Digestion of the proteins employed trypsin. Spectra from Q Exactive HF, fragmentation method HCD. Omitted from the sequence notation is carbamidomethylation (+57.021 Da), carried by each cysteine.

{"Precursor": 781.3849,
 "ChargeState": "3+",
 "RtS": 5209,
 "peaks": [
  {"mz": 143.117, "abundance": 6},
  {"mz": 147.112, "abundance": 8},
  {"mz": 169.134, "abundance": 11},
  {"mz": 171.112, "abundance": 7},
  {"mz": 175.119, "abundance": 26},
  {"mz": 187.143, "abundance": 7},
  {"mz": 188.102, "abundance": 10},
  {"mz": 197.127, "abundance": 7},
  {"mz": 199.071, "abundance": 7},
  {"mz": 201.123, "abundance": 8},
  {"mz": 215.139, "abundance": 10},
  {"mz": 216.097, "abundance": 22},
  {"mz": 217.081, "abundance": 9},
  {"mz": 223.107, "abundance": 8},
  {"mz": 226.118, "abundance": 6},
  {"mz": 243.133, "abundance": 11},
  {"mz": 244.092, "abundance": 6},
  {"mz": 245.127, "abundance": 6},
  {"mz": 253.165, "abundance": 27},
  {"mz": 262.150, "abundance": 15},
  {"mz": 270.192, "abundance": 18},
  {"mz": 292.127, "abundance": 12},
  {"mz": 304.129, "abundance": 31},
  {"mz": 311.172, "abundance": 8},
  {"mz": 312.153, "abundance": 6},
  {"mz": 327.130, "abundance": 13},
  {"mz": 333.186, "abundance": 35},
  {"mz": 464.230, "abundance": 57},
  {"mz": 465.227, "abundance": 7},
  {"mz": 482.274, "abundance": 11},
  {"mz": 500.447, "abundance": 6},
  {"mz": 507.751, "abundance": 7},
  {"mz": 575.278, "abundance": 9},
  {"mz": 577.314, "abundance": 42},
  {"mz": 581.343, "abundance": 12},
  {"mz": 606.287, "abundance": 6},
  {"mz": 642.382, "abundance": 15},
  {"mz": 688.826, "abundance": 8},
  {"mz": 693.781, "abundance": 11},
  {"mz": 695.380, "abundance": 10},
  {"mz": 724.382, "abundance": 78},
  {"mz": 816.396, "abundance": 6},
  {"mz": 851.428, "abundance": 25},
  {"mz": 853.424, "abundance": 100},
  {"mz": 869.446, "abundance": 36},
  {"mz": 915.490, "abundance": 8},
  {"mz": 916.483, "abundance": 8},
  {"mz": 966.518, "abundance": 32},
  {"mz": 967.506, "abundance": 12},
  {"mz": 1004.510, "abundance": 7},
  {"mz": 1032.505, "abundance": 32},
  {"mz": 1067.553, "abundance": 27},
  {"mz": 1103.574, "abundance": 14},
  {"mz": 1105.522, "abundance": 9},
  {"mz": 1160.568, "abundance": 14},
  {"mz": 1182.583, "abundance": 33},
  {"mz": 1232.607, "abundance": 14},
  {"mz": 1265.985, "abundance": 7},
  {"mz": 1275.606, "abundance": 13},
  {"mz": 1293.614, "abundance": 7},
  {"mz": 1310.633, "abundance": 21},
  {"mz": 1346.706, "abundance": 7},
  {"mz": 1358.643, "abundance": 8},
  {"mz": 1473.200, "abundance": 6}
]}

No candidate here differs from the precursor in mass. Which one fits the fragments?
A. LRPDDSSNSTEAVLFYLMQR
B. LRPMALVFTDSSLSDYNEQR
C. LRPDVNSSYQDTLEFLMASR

Answer: C
In terms of matched b and y ions, the counts are 3 for A, 2 for B and 20 for C.

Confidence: very high
Peak annotations:
175.119 → y1
187.143 → int. TL-28
197.127 → int. TL-18
199.071 → int. DT-18
215.139 → int. TL
216.097 → int. QD-28
217.081 → int. DT
243.133 → int. LE
244.092 → int. QD
245.127 → y2-17
253.165 → b2-17
262.150 → y2
270.192 → b2
292.127 → int. YQ
312.153 → int. PDV
333.186 → y3
464.230 → y4
482.274 → b4
507.751 → b9-18^2+
577.314 → y5
581.343 → b5
688.826 → b12^2+
695.380 → b6
724.382 → y6
851.428 → b8-18
853.424 → y7
869.446 → b8
966.518 → y8
1004.510 → a9
1032.505 → b9
1067.553 → y9
1160.568 → b10
1182.583 → y10
1275.606 → b11
1293.614 → y11-17
1310.633 → y11
1358.643 → b12-18